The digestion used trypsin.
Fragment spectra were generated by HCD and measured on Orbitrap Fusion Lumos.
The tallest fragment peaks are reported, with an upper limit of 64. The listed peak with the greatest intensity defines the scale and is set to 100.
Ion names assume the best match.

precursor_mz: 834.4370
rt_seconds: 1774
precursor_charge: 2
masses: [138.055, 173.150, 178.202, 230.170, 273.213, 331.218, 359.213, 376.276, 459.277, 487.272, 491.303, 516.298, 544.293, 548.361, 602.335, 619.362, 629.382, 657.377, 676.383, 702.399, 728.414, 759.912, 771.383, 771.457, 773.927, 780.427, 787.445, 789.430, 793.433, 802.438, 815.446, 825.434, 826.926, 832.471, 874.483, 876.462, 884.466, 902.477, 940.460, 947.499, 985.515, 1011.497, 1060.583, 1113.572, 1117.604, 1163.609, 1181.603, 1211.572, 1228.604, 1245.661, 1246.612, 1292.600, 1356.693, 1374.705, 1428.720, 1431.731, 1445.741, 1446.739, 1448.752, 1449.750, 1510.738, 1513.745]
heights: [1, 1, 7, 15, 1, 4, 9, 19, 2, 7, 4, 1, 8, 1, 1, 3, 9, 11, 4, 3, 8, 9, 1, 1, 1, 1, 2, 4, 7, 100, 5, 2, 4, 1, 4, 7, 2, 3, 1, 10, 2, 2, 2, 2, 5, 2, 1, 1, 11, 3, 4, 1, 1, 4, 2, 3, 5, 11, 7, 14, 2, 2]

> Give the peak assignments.
- 802.438: prec-CH4SO++
- 376.276: y(1)
- 230.170: cleaved tag
- 1228.604: b(10)-CH4SO
- 657.377: b(4)
- 947.499: y(7)-CH4SO
- 629.382: a(4)
- 359.213: b(1)
- 728.414: b(5)
- 544.293: b(3)
- 876.462: y(6)-CH4SO
- 487.272: b(2)
- 815.446: b(6)
- 1117.604: y(9)-CH4SO
- 789.430: y(5)-CH4SO
- 874.483: a(7)
- 331.218: a(1)
- 491.303: y(2)
- 1245.661: y(10)-CH4SO
- 702.399: y(4)-CH4SO
- 902.477: b(7)
- 619.362: y(3)
- 459.277: a(2)
- 1060.583: y(8)-CH4SO
- 1113.572: b(9)-CH4SO
- 825.434: prec-H2O++
- 985.515: b(8)-CH4SO
- 1011.497: y(7)
- 884.466: b(7)-H2O
- 940.460: y(6)
- 602.335: y(3)-NH3
- 1292.600: b(10)
- 516.298: a(3)
- 1181.603: y(9)

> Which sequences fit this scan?
(tmt)-EQGIASSM(ox)QDK(tmt)
Match probability: 0.99
Also possible: none found

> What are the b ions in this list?
b1, b2, b3, b4, b5, b6, b7 and b10.

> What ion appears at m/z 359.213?
The peak at m/z 359.213 is b(1): the first residue (E), charge 1+.